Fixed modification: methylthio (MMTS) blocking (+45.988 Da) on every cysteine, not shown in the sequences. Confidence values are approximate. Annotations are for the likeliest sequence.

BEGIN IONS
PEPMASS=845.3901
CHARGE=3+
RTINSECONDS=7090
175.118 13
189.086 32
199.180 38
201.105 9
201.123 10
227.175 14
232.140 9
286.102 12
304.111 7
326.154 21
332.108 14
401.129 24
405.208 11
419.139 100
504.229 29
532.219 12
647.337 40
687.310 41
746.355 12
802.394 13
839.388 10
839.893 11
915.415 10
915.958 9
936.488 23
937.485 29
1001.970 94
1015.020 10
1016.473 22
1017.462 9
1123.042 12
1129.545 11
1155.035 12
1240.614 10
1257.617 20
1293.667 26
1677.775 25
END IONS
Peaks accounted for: 175.118 (y(1)) | 189.086 (b(2)) | 232.140 (y(2)) | 286.102 (b(3)-H2O) | 304.111 (b(3)) | 326.154 (internal PPM) | 332.108 (internal TDD) | 401.129 (b(4)-H2O) | 419.139 (b(4)) | 504.229 (a(5)) | 532.219 (b(5)) | 687.310 (y(5)) | 839.388 (y(14)^2) | 839.893 (y(14)^2+i) | 915.415 (y(7)) | 1001.970 (y(17)^2) | 1016.473 (y(8)) | 1129.545 (y(9)) | 1257.617 (y(10)) | 1677.775 (y(14))
Interpretation: STDDIPPMPEGHQLTIDYYEGR
Chance of being right: 0.99
Monoisotopic mass: 2533.1431 Da | Explained intensity: 64% | Backbone bonds with an ion: 12 of 21 | From protein: Phosphate permease PHO89 (PHO89, P38361) | Location: 270-291

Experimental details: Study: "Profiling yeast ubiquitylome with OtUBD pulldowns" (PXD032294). The material is from Saccharomyces cerevisiae. Sample details: material: whole cell lysate, affinity pulldown eluate; medium: YPD; time: mid-exponential phase. The proteins were cleaved with trypsin. Instrument | Q Exactive.